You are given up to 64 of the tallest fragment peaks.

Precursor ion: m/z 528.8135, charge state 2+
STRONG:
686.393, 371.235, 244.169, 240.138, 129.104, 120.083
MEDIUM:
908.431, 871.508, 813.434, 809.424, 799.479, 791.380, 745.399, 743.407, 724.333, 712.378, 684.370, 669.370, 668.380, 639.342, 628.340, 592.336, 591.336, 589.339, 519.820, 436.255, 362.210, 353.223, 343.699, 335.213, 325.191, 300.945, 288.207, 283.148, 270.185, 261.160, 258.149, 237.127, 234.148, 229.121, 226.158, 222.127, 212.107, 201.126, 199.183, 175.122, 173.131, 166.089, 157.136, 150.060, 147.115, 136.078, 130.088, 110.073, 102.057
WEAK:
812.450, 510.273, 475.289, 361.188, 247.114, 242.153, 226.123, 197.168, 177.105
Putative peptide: EKLPNLTNK
Probability correct: 99%
Could also be: none
Matched intensity: 47%
Bonds covered: 6 of 8
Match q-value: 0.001
Observed mass: 1055.612 Da
Residues the ladder does not order: E1-K2, N5-L6
Assigned peaks: 102.057 a1, 129.104 y1-H2O, 130.088 y1-NH3, 147.115 y1, 240.138 b2-H2O, 258.149 b2, 261.160 y2, 325.191 LPN internal, 343.699 y6(2+), 353.223 b3-H2O, 362.210 y3, 371.235 b3, 589.339 y5, 668.380 y6-H2O, 669.370 y6-NH3, 686.393 y6, 799.479 y7

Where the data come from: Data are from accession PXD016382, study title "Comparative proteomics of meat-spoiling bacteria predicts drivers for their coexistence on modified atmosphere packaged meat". The sample: material: bacterial cells; medium: meat simulation medium; time: exponential growth phase. Protein digestion was performed with trypsin. Which instrument and fragmentation? Q Exactive HF-X and HCD.